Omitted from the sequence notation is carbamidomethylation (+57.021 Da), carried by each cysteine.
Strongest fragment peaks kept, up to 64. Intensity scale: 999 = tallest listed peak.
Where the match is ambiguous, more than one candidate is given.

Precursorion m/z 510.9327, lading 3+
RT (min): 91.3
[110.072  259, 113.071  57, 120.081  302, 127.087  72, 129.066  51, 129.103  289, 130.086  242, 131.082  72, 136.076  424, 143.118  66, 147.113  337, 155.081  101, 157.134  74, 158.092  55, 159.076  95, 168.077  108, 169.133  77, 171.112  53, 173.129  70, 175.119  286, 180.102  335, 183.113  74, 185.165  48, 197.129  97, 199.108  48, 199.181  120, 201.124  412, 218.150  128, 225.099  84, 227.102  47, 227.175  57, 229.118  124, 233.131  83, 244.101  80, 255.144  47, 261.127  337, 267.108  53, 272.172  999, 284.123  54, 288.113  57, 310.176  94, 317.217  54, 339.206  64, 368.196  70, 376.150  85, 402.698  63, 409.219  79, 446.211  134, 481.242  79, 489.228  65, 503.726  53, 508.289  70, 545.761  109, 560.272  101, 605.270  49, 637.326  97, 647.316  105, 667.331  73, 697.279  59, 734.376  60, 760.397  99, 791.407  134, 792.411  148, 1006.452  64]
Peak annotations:
147.113,y1
310.176,y2
667.331,y5
402.698,y6^2
446.211,y7^2
1006.452,y8
503.726,y8^2
560.272,y9^2
129.103,y1-H2O
130.086,y1-NH3
168.077,b2-H2O
481.242,b9-H2O^2
545.761,b10-H2O^2
158.092,a2
110.072,H immonium
136.076,Y immonium
Peptide call: QGLILDSHDELYK (prob. 99%)
Modifications: none | Elemental formula: C68H107N17O23 | Monoisotopic mass: 1529.7726 Da | Intensity explained: 30% | Cleavages seen: 7 of 12 | Protein's organism: Caenorhabditis elegans

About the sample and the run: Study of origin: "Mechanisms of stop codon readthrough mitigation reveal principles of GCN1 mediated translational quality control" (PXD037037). Organisms in this study: Caenorhabditis elegans and Homo sapiens. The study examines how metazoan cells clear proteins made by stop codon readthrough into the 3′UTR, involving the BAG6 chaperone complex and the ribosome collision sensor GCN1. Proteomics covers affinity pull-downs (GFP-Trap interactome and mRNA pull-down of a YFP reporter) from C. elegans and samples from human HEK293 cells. Protease used: trypsin. Which instrument and fragmentation? Q Exactive HF and HCD.